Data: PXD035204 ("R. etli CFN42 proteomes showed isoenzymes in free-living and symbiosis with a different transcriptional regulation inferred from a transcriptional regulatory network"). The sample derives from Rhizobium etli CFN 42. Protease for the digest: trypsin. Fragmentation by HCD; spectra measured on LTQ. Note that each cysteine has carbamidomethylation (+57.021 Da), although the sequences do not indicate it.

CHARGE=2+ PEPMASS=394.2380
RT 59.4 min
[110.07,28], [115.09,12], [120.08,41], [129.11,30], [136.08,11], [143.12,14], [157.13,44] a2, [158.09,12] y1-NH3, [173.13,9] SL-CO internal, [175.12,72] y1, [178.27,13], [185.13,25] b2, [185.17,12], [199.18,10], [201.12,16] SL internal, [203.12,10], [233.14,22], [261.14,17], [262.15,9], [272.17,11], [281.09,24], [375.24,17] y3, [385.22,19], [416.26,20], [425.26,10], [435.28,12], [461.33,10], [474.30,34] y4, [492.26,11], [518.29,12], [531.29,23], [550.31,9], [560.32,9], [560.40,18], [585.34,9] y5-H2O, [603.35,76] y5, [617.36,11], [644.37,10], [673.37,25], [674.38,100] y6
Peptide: IAEVSLR
Posterior probability: 98%
Elemental formula: C34H62N10O11
Monoisotopic mass: 786.4600 Da
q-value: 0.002
From protein: Probable amino acid ABC transporter, permease protein (RHE_PB00158, Q2K285)
Protein positions: 89-95
Measured neutral mass: 786.461 Da